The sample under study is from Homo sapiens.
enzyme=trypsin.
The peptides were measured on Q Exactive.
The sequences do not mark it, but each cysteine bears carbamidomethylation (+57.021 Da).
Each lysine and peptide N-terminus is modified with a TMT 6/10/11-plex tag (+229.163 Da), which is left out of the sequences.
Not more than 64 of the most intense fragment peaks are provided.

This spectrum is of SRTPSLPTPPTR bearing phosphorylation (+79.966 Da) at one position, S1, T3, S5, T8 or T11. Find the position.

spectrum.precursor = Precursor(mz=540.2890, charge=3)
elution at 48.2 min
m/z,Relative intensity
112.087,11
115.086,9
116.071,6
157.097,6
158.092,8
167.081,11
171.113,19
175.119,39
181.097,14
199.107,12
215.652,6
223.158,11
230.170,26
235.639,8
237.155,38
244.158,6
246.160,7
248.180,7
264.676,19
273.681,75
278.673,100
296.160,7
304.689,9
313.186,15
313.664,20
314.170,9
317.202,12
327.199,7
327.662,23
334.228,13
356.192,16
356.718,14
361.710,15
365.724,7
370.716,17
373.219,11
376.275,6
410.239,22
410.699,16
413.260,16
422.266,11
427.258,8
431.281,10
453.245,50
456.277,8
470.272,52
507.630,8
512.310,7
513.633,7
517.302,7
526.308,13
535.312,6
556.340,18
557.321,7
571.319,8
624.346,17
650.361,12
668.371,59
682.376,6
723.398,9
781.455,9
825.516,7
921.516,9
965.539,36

Result: site T3, SRT[Phospho]PSLPTPPTR. T3 fits b2 2+ at 237.155 and b1 at 317.202; the alternative, S1, fails to. The observation of b3 2+ at 327.662 and y9 at 965.539 is consistent with T3 and inconsistent with S5. T3 fits b3 2+ at 327.662, y6 at 668.371 and y9 at 965.539; the alternative, T8, fails to.

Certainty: secure, 99%
Peak assignments:
mz,ion
278.673,b3-H3PO4 2+
668.371,y6
470.272,y4
453.245,y4-NH3
175.119,y1
237.155,b2 2+
965.539,y9
230.170,cleaved tag
327.662,b3 2+
171.113,internal PT-CO
556.340,b3-H3PO4
370.716,b5-H3PO4 2+
410.699,b5-H2O 2+
356.192,y3-NH3
181.097,internal PT-H2O
526.308,b8-H3PO4 2+
199.107,internal PT
650.361,y6-H2O
317.202,b1
112.087,Imm-R-NH3
373.219,y3
781.455,y7
235.639,y4 2+
571.319,y5
427.258,b6-H3PO4 2+
158.092,y1-NH3
507.630,p-H3PO4 3+
456.277,b2-NH3
327.199,b4-H3PO4 2+
296.160,internal PTP